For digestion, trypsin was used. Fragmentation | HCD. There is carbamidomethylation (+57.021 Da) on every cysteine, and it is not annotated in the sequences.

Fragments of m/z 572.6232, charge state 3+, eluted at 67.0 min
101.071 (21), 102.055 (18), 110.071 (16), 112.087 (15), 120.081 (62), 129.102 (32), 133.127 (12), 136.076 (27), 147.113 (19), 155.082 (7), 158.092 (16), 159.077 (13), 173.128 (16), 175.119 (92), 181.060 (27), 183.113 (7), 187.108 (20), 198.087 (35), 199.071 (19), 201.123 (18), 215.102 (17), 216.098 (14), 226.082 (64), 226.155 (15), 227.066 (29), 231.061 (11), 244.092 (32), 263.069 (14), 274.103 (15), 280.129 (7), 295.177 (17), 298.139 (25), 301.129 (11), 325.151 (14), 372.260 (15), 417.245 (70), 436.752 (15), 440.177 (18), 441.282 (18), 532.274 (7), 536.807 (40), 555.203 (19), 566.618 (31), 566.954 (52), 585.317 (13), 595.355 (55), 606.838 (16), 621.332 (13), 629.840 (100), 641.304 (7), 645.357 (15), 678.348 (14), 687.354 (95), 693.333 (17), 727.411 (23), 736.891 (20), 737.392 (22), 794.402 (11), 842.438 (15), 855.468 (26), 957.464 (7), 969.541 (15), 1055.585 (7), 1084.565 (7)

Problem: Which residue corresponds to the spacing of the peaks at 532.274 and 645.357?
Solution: Here the gap is 113.083, a match for leucine or isoleucine (L/I) with its residue mass of 113.084.

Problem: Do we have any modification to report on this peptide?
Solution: Yes, it bears deamidation on N5.

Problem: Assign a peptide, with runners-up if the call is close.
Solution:
* QDVDN[+0.9840]ASLARLDLER | 99%

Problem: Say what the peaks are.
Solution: 101.071 a1; 102.055 Imm-E; 112.087 Imm-R-NH3; 158.092 y1-NH3; 159.077 internal-AS; 173.128 internal-SL-CO; 175.119 y1; 183.113 internal-SL-H2O; 187.108 internal-DV-CO; 201.123 internal-SL; 215.102 internal-DV; 216.098 a2; 226.082 b2-H2O; 227.066 b2-NH3; 231.061 internal-DN[+0.9840]; 244.092 b2; 274.103 internal-N[+0.9840]AS; 325.151 b3-H2O; 417.245 y3; 436.752 y7++; 440.177 b4-H2O; 532.274 y4; 536.807 y9++; 555.203 b5-H2O; 566.618 precursor-H2O+++; 566.954 precursor-H2O+++ isotope; 621.332 y11-NH3++; 629.840 y11++; 641.304 b12-H2O++; 645.357 y5; 678.348 y12-H2O++; 687.354 y12++; 736.891 y13++; 737.392 y13++ isotope; 794.402 y14++; 855.468 y7-NH3; 1055.585 y9-NH3